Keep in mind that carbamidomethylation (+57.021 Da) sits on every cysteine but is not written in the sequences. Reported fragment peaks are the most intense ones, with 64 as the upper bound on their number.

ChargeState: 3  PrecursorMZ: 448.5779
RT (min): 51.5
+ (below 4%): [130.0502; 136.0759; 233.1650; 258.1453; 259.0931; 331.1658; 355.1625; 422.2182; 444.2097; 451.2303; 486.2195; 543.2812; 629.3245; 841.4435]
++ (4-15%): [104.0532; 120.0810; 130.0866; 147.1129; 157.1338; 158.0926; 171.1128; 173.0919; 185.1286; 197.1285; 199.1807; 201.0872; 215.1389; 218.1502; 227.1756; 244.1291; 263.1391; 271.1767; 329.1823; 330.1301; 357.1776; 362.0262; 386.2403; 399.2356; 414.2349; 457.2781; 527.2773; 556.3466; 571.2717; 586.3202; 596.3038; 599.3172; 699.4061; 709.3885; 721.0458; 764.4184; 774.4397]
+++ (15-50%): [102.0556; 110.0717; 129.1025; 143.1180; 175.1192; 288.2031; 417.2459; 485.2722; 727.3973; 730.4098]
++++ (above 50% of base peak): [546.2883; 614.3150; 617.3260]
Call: KDGLAELAEEIR
Certainty: 0.99
Modifications: none
Theoretical neutral mass: 1342.7092 Da
Precursor mass error: +2.0 ppm
Matched intensity: 74%
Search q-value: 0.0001
Measured neutral mass: 1342.712 Da
Fragment ions: immonium E = 102.0556, int. GL-CO = 143.1180, int. LA-CO = 157.1338, y1-NH3 = 158.0926, int. GL = 171.1128, int. AE-CO = 173.0919, y1 = 175.1192, int. LA = 185.1286, int. AE = 201.0872, b2 = 244.1291, int. EE = 259.0931, y2-NH3 = 271.1767, y2 = 288.2031, int. AEE = 330.1301, int. DGLA = 357.1776, a4 = 386.2403, y3-H2O = 399.2356, b4 = 414.2349, y3 = 417.2459, a5 = 457.2781, b5 = 485.2722, y4 = 546.2883, a6 = 586.3202, b6-H2O = 596.3038, y5-H2O = 599.3172, b6 = 614.3150, y5 = 617.3260, a7 = 699.4061, b7-H2O = 709.3885, b7 = 727.3973, y6 = 730.4098, y7-H2O = 841.4435

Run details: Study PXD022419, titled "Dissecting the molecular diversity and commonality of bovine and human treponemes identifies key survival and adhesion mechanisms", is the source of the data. Sample conditions: organism: Treponema phagedenis; material: cell pellet. Proteolysis was carried out with trypsin. Spectra were acquired on Q Exactive.